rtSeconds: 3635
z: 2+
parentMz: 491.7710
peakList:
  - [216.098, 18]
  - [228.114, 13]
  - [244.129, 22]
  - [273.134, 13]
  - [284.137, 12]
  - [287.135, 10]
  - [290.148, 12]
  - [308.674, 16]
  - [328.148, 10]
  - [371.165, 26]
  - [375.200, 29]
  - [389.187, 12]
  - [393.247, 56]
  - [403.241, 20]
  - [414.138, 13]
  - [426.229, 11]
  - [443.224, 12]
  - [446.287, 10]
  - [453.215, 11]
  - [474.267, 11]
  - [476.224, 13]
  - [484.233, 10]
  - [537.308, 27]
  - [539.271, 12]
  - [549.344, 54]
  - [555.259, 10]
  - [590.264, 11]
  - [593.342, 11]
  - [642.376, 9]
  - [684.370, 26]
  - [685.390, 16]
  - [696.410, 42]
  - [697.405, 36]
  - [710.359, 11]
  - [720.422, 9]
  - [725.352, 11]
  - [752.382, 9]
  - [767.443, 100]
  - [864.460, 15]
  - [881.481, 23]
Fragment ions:
y3 +VFK	393.247
y5 +GV	549.344
y6 +F	696.410
y7 +A	767.443
y8 +N	881.481
b2 +TN	216.098
b3 +A	287.135
y8-NH3	864.460
internal AFGV	375.200
Best match: TNAFGVVFK
Posterior probability: 99%
Lower-ranked matches: none
PTMs: none | Molecular formula: C47H71N11O12 | Theoretical neutral mass: 981.5284 Da | Bonds covered: 5 of 8 | From protein: TonB-dependent receptor (Fjoh_2098, A5FI41) | Organism: Flavobacterium johnsoniae | Observed mass: 981.527 Da

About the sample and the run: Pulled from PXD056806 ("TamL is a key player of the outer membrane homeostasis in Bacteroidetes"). Source organism: Flavobacterium johnsoniae. Conditions of this sample: medium: CYE medium. Proteins were digested with trypsin. Recorded on timsTOF Pro.